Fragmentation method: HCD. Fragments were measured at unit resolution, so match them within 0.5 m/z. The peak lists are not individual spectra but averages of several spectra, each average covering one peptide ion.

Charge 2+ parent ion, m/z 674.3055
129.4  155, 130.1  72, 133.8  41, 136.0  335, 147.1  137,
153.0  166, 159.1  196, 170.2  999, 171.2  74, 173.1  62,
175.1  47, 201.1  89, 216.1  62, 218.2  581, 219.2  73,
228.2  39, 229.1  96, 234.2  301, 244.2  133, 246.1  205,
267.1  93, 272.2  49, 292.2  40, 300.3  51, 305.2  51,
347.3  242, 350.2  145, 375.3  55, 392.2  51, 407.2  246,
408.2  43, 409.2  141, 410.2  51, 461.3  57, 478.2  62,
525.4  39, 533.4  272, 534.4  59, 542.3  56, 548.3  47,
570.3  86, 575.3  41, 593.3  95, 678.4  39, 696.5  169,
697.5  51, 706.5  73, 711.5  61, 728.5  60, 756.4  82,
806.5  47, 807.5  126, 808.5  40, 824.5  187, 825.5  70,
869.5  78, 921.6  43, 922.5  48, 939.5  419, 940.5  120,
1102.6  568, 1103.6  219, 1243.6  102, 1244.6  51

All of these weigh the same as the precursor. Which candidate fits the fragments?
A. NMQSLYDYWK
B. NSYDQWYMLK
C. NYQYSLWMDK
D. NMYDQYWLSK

D, sequence NMYDQYWLSK. b and y ion matches: 4 for A, 1 for B, 1 for C and 10 for D.

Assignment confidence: very high
Ions assigned:
  147.1 y_1
  234.2 y_2
  347.3 y_3
  533.4 y_4
  696.5 y_5
  824.5 y_6
  939.5 y_7
  1102.6 y_8
  246.1 b_2
  409.2 b_3
  130.1 y_1-NH3
  216.1 y_2-H2O
  678.4 y_5-H2O
  806.5 y_6-H2O
  807.5 y_6-NH3
  921.6 y_7-H2O
  922.5 y_7-NH3
  461.3 y_7-H2O(2+)
  228.2 b_2-H2O
  229.1 b_2-NH3
  392.2 b_3-NH3
  218.2 a_2
  136.0 imm. Y
  159.1 imm. W
  410.2 b_3 M+1
  534.4 y_4 M+1
  697.5 y_5 M+1
  808.5 y_6-NH3 M+1
  825.5 y_6 M+1
  940.5 y_7 M+1
  1103.6 y_8 M+1